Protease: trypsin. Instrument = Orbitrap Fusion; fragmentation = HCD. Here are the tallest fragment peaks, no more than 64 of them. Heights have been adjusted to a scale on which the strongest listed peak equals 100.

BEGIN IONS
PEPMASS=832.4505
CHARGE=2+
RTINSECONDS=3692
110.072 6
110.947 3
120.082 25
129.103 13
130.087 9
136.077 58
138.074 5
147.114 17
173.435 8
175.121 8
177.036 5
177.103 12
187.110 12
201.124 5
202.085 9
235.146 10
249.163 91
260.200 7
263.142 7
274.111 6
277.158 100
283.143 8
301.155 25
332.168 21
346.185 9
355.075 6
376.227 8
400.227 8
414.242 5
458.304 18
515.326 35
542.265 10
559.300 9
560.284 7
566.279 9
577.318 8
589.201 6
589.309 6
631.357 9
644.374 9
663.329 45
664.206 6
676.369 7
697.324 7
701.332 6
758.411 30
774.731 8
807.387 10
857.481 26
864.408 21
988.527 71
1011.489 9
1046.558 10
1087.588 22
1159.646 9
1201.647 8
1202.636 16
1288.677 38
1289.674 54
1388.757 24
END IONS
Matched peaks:
  147.114 y1+
  260.200 y2+
  458.304 y4+
  515.326 y5+
  644.374 y6+
  758.411 y7+
  857.481 y8+
  988.527 y9+
  1087.588 y10+
  1201.647 y11+
  1288.677 y12+
  277.158 b2+
  376.227 b3+
  676.369 b6+
  129.103 y1-H2O+
  130.087 y1-NH3+
  559.300 b5-H2O+
  560.284 b5-NH3+
  249.163 a2+
  187.110 internal VS
  202.085 internal SN
  235.146 internal YV-CO
  263.142 internal YV
  283.143 internal VSN-H2O
  301.155 internal VSN
  400.227 internal VSNV
  136.077 Imm-Y
  1289.674 y12+ 13C
Call: LYVSNVMVNEGPTLK (confidence 0.99)
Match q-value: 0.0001 | Residues whose order the peaks leave open: L1-Y2, P12-T13